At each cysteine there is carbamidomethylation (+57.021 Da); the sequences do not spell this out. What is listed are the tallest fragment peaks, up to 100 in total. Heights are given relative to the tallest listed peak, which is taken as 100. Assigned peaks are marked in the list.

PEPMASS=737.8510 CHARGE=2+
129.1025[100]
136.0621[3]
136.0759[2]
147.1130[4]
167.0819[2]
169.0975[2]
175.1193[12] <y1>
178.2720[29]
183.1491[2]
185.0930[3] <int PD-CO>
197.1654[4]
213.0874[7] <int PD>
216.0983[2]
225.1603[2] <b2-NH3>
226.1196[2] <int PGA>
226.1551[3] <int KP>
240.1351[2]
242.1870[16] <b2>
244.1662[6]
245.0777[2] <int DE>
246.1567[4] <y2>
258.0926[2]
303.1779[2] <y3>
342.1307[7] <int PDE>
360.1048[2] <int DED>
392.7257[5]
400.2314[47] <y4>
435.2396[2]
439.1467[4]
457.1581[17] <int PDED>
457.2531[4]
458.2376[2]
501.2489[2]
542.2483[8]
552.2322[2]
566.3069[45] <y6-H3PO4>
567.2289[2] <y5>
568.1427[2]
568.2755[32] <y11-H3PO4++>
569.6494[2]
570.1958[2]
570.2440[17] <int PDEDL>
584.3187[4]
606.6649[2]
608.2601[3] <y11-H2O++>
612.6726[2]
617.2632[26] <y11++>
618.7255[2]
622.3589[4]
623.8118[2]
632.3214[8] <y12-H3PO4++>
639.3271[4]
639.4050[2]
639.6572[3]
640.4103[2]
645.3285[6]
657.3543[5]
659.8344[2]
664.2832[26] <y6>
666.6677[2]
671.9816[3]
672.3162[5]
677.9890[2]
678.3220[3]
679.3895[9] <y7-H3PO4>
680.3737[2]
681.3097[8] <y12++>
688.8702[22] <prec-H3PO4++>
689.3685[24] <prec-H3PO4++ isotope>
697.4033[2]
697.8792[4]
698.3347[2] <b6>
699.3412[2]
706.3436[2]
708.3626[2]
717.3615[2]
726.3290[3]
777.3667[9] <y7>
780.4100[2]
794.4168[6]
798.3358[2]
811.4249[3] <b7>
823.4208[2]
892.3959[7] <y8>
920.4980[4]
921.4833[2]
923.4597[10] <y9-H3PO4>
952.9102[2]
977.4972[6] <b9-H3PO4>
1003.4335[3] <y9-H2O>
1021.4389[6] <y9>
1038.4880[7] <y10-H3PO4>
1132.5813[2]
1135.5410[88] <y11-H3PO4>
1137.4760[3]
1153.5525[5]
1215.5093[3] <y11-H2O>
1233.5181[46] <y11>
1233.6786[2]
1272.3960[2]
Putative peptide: IKPDEDLPS(ph)PGAR
Confidence: confident
Alternative assignments: n/a
PTMs: phosphorylation on S9 | Chemical formula: C60H100N17O24P | Error: +0.7 ppm | Measured neutral mass: 1473.687 Da | Order taken from the database: P3-D4

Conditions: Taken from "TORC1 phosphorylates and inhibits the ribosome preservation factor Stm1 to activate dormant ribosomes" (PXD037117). Organisms in this study: Saccharomyces cerevisiae and Homo sapiens. Instrument | Orbitrap Fusion Lumos.